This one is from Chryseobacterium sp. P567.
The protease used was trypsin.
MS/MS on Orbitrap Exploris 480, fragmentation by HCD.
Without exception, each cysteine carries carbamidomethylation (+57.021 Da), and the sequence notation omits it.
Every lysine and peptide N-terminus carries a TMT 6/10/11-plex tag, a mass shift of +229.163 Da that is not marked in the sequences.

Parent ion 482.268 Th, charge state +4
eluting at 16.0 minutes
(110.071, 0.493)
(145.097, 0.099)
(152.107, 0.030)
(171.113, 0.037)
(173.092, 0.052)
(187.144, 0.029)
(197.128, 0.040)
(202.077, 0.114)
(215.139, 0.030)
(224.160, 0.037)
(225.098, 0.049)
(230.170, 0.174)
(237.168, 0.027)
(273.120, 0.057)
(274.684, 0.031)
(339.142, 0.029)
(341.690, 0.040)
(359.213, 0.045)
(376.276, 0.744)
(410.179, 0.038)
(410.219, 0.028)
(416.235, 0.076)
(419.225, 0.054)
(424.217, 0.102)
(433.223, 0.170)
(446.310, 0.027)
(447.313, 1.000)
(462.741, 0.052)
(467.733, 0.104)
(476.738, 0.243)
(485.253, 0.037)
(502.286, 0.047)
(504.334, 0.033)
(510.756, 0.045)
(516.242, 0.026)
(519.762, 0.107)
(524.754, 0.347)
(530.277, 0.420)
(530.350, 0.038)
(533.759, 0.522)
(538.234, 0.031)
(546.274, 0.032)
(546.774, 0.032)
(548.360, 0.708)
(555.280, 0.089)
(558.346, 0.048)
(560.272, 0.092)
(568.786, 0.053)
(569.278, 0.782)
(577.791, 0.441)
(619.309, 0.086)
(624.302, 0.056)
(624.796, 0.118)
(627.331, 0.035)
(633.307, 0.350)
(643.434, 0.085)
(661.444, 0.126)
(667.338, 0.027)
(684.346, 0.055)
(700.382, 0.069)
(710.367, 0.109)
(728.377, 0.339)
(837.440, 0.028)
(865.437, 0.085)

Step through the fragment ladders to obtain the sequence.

The neutral mass of the precursor (m/z 482.268, 4+) is 1925.043 Da.

y series, C-terminal end first, starting from the mass of water plus a proton (19.018):
y1 376.276: +357.258 = K(+229.16)
y2 447.313: +71.037 = A
y3 548.360: +101.047 = T
y4 661.444: +113.084 = L/I
From: last y ion; to: whole peptide (MH+); difference: 1264.61 = unidentified residues

b ions read from the N-terminal end; the starting point is a proton (1.007):
b1 359.213: +358.206 = E with the terminal +229.16
b2 416.235: +57.022 = G
b3 530.277: +114.042 = N
b4 627.331: +97.054 = P
b5 728.377: +101.046 = T
b6 865.437: +137.060 = H

Joining the ladders at b 865.437 and y 661.444: 400.18 = unidentified residues

What the steps support is EGNPTH(400.18 Da)LTAK; they leave the rest open. L is written for L/I.

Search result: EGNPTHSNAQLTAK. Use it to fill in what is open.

Gap 400.18 -> SNAQ (400.171)
The whole peptide comes to 1925.037 Da, against 1925.043 measured.

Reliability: 0.99
Interpreted peaks: y1 376.276; y2 447.313; y2++ 224.160; y3 548.360; y3++ 274.684; y4 661.444; b1 359.213; b2 416.235; b3 530.277; b4 627.331; b5 728.377; b6 865.437; b6++ 433.223; b7++ 476.738; b8++ 533.759; b9++ 569.278; b10++ 633.307; y3-H2O 530.350; y4-H2O 643.434; b5-H2O 710.367; b6-H2O++ 424.217; b7-H2O++ 467.733; b8-H2O++ 524.754; b9-H2O++ 560.272; b10-H2O++ 624.302; b10-NH3++ 624.796; a3 502.286; a5 700.382; a6 837.440; int. TA-CO 145.097; int. TA 173.092; int. LT-CO 187.144; int. LT-H2O 197.128; int. LT 215.139; int. HS 225.098; int. SNA 273.120; int. HSN 339.142; int. HSNA 410.179; imm. H 110.071; whole tag 230.170